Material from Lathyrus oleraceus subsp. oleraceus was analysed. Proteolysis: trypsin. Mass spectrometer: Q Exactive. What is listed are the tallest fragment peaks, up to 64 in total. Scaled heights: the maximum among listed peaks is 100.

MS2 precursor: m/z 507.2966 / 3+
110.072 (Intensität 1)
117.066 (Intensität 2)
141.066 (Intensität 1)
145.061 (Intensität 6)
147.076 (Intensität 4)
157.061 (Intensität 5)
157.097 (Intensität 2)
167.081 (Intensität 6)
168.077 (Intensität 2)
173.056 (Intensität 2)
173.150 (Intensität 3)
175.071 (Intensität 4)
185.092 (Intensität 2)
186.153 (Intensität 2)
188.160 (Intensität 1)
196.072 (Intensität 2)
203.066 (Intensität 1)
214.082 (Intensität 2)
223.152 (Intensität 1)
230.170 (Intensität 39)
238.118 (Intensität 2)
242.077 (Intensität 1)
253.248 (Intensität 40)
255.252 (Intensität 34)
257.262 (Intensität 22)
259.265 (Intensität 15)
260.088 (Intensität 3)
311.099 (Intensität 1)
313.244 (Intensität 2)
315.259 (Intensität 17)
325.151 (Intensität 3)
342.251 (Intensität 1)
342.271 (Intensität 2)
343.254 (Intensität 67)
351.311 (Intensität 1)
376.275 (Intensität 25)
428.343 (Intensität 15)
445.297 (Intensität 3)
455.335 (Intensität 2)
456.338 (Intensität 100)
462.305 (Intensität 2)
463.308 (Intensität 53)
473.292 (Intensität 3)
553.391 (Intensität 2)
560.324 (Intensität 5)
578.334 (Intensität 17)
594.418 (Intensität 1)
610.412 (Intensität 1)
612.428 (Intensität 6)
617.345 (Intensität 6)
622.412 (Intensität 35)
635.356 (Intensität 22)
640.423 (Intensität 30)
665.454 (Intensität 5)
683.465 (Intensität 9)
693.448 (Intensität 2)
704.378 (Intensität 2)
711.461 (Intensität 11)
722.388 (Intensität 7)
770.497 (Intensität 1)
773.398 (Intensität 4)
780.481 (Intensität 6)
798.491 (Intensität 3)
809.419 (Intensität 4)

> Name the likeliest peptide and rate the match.
(tmt)-LIPSASSGDSK(tmt) [99%]

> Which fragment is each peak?
117.066 int. SG-CO; 145.061 int. SG; 147.076 int. SS-CO; 157.061 int. SS-H2O; 157.097 int. PS-CO; 167.081 int. PS-H2O; 173.056 int. GD; 175.071 int. SS; 185.092 int. PS; 203.066 int. DS; 223.152 y2-H2O++; 230.170 intact tag; 242.077 int. SGD-H2O; 260.088 int. SGD; 315.259 a1+; 343.254 b1+; 376.275 y1+; 428.343 a2+; 445.297 y2-H2O+; 456.338 b2+; 463.308 y2+; 553.391 b3+; 560.324 y3-H2O+; 578.334 y3+; 612.428 a4+; 617.345 y4-H2O+; 622.412 b4-H2O+; 635.356 y4+; 640.423 b4+; 683.465 a5+; 693.448 b5-H2O+; 704.378 y5-H2O+; 711.461 b5+; 722.388 y5+; 770.497 a6+; 780.481 b6-H2O+; 798.491 b6+; 809.419 y6+

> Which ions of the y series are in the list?
y1, y2, y3, y4, y5 and y6.